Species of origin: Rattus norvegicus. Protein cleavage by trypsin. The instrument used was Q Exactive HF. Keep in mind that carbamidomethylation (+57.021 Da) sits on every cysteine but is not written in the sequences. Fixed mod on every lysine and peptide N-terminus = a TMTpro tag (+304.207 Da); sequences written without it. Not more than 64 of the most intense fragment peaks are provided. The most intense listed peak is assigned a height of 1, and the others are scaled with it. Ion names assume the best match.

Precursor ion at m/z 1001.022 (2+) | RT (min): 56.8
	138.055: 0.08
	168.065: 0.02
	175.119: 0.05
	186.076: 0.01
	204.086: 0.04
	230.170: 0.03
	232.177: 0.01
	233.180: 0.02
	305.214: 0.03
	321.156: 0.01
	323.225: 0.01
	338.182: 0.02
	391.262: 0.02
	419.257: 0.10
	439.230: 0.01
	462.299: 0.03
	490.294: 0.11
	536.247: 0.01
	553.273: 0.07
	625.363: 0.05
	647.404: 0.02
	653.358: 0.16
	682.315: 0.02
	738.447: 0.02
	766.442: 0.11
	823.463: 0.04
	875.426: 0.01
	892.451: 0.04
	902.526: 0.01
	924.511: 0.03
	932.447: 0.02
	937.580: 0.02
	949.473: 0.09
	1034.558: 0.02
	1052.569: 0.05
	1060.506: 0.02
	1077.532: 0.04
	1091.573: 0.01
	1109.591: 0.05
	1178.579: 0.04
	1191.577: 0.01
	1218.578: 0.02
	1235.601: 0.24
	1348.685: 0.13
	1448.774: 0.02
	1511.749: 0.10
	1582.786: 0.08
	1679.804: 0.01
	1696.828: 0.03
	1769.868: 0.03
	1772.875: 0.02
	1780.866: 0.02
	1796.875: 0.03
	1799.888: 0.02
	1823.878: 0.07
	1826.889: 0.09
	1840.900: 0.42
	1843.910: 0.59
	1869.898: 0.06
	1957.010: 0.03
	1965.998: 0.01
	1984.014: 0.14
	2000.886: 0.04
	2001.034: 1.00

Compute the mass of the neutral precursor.
Neutral mass: 2000.029 Da; formula: (m/z − 1.00728) × 2.

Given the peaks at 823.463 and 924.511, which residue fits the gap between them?
Gap 101.048: threonine (T), residue mass 101.048.

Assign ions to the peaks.
175.119 = y_1, 338.182 = y_2, 439.230 = y_3, 553.273 = y_4, 682.315 = y_5, 892.451 = y_7, 949.473 = y_8, 1077.532 = y_9, 1178.579 = y_10, 1235.601 = y_11, 1348.685 = y_12, 1511.749 = y_13, 1582.786 = y_14, 419.257 = b_1, 490.294 = b_2, 653.358 = b_3, 766.442 = b_4, 823.463 = b_5, 924.511 = b_6, 1052.569 = b_7, 1109.591 = b_8, 1448.774 = b_11, 321.156 = y_2-NH3, 536.247 = y_4-NH3, 875.426 = y_7-NH3, 932.447 = y_8-NH3, 1060.506 = y_9-NH3, 1218.578 = y_11-NH3, 1034.558 = b_7-H2O, 1091.573 = b_8-H2O, 391.262 = a_1, 462.299 = a_2, 625.363 = a_3, 738.447 = a_4, 2001.034 = prec, 305.214 = cleaved tag

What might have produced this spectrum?
NAYIGTQGPLENTYR, probability 0.99

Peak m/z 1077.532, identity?
The m/z 1077.532 peak is y_9, meaning the last 9 residues (QGPLENTYR), charge 1+.